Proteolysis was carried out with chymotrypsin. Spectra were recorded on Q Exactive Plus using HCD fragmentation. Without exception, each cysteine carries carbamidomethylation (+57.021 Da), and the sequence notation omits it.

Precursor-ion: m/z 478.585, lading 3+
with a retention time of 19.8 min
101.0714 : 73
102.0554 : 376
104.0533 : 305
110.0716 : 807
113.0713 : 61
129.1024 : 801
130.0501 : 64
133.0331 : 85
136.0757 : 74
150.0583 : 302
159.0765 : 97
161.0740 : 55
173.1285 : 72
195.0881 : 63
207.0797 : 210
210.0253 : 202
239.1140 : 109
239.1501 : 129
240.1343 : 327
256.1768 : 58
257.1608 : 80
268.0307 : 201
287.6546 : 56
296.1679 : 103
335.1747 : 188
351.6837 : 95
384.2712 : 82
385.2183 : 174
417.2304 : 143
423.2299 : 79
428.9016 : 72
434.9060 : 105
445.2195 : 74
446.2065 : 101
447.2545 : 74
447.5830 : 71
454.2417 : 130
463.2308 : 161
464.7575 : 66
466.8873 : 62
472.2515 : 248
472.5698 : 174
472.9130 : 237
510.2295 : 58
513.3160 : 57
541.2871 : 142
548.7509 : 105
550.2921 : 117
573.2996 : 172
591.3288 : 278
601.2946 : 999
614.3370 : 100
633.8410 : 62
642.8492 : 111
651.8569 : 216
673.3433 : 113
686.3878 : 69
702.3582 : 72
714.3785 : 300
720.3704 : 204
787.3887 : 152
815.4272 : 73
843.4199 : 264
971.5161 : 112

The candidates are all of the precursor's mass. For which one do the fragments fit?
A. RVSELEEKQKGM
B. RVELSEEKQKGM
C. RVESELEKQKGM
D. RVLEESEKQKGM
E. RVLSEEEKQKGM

C = RVESELEKQKGM. A count of matched b and y ions gives 15 for A, 15 for B, 18 for C, 14 for D and 14 for E.

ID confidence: confident, 99%
Peak annotations: 101.0714 imm Q, 102.0554 imm E, 104.0533 imm M, 150.0583 y1, 207.0797 y2, 239.1501 b2-NH3, 256.1768 b2, 257.1608 internal KQ, 287.6546 y5-NH3++, 296.1679 y5++, 335.1747 y3, 351.6837 y6-H2O++, 385.2183 b3, 417.2304 y7++, 445.2195 y4-H2O, 446.2065 y4-NH3, 454.2417 b4-H2O, 463.2308 y4, 472.2515 b4, 472.9130 precursor-NH3+++, 541.2871 b9-H2O++, 550.2921 b9++, 573.2996 a5, 591.3288 y5, 601.2946 b5, 614.3370 b10++, 633.8410 b11-H2O++, 642.8492 b11++, 686.3878 a6, 702.3582 y6-H2O, 714.3785 b6, 720.3704 y6, 815.4272 a7, 843.4199 b7, 971.5161 b8